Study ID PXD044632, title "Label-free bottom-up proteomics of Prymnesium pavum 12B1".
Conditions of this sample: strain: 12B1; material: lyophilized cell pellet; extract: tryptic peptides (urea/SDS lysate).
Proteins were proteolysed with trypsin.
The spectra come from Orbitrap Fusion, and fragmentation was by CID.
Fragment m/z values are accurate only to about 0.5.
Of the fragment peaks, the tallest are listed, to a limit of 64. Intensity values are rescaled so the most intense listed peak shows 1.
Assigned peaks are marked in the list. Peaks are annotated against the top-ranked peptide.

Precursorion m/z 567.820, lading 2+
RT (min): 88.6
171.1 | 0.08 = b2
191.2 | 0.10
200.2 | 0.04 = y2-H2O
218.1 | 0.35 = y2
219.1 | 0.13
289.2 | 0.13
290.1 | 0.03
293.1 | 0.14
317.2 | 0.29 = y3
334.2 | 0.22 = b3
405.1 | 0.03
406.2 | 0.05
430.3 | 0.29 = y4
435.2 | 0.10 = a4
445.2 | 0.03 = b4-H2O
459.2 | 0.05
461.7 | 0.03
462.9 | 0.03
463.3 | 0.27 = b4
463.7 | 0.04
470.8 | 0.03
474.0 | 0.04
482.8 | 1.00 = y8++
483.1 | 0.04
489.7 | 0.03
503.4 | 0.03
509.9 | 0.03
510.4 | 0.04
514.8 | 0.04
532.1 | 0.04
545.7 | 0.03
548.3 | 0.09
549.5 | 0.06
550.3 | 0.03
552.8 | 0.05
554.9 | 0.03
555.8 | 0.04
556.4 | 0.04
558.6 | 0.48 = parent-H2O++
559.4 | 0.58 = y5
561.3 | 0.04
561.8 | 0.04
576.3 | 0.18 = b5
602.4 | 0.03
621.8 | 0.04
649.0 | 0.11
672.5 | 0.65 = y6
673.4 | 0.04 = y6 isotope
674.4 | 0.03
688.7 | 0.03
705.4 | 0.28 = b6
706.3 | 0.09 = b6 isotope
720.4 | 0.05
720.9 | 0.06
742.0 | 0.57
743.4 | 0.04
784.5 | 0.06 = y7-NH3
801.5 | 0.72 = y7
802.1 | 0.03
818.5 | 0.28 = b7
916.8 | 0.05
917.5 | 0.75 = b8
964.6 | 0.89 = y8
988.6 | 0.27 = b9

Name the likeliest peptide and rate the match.
GLYELELVAK [very high, 99%]